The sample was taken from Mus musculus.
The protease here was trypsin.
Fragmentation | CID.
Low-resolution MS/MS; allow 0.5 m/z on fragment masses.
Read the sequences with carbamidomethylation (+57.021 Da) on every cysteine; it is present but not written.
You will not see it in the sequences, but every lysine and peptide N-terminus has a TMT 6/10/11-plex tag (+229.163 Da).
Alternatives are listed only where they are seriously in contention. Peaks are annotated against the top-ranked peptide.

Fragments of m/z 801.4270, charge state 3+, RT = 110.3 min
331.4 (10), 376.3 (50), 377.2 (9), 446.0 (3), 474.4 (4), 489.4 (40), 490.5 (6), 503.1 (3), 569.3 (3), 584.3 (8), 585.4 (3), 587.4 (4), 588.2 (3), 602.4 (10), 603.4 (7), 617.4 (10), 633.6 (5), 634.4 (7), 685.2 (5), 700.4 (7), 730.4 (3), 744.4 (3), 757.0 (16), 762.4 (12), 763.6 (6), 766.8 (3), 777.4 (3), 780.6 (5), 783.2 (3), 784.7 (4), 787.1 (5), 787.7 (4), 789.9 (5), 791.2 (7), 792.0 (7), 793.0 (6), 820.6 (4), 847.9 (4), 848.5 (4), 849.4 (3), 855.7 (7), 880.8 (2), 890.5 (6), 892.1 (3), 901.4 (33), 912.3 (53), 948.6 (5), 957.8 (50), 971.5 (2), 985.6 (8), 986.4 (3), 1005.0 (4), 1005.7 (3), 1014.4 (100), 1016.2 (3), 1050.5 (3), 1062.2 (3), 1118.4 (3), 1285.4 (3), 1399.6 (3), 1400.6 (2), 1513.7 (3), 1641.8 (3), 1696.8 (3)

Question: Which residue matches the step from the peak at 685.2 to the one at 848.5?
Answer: It works out to 163.3, which fits tyrosine (Y) (residue mass 163.1).

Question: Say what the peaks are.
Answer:
y1 +K	376.3
y2 +I	489.4
y3 +I	602.4
y4 +C	762.4
y5 +Q	890.5
y8^2+ +FDL	633.6
b1 +T	331.4
b4 +PGV	584.3
b5 +T	685.2
b6 +Y	848.5
b8 +SD	1050.5
b9^2+ +S	569.3
b11 +FD	1399.6
b11^2+	700.4
b12^2+ +L	757.0
b15^2+ +QCI	957.8
b16^2+ +I	1014.4
y4-18	744.4
y6-18	985.6
b14-18^2+	892.1
b16-18^2+	1005.0
y1 13C	377.2
y2 13C	490.5
y4 13C	763.6
b6 13C	849.4
y6-18 13C	986.4
b11 13C	1400.6

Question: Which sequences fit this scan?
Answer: TPGVTYSDSFDLQCIIK - 0.99

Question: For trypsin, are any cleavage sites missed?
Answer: Zero missed sites.

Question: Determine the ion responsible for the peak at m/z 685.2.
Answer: m/z 685.2 is due to b5, that is, the first 5 residues (TPGVT), charge 1+.

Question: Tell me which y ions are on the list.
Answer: y1, y2, y3, y4, y5 and y8.

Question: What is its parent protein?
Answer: Immunoglobulin superfamily member 3 (Igsf3, Q6ZQA6), residues 553 to 569.